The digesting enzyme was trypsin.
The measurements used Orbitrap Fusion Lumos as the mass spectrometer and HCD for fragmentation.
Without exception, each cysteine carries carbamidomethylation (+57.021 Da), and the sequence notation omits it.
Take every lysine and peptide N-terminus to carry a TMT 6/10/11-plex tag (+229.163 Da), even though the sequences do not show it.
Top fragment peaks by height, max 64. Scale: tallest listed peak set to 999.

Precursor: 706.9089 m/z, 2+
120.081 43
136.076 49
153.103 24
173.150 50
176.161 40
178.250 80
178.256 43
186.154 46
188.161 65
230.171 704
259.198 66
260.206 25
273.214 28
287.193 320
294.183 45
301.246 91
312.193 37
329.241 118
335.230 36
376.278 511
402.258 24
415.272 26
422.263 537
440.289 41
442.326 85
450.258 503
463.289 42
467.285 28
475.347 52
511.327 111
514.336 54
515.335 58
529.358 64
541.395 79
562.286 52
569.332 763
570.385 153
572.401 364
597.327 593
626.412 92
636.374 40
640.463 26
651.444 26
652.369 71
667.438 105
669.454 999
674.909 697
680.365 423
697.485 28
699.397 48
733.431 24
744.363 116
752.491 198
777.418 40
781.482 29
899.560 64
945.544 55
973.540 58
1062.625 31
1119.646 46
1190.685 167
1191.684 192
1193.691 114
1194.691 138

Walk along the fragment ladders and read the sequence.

The precursor's neutral mass is 1411.803 Da, given m/z 706.9089 and charge 2+.

The y ions, taken from the C-terminus, build up from water plus a proton (19.018):
y1 376.278: +357.260 = K(+229.16)
y2 475.347: +99.069 = V
y3 572.401: +97.054 = P
y4 669.454: +97.053 = P
Subtract the last y ion from the whole peptide (MH+): 743.36 = a gap, not read here

b series from the N-terminal end, starting value H+ (1.007):
b1 287.193: +286.186 = G with the terminal +229.16
b2 450.258: +163.065 = Y
b3 597.327: +147.069 = F
b4 744.363: +147.036 = M(+15.99)

This spectrum was matched to GYFM[Oxidation]PPVK, which has a computed mass of 1411.794 Da.

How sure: confident
Labelled peaks:
120.081 → immonium F
136.076 → immonium Y
230.171 → cleaved tag
259.198 → a1
287.193 → b1
294.183 → int PPV
335.230 → y4^2
376.278 → y1
422.263 → a2
450.258 → b2
475.347 → y2
569.332 → a3
572.401 → y3
597.327 → b3
651.444 → y4-18
669.454 → y4
674.909 → precursor-64^2
680.365 → b4-64
744.363 → b4
752.491 → y5-64
777.418 → b5-64
899.560 → y6-64
973.540 → b7-64
1062.625 → y7-64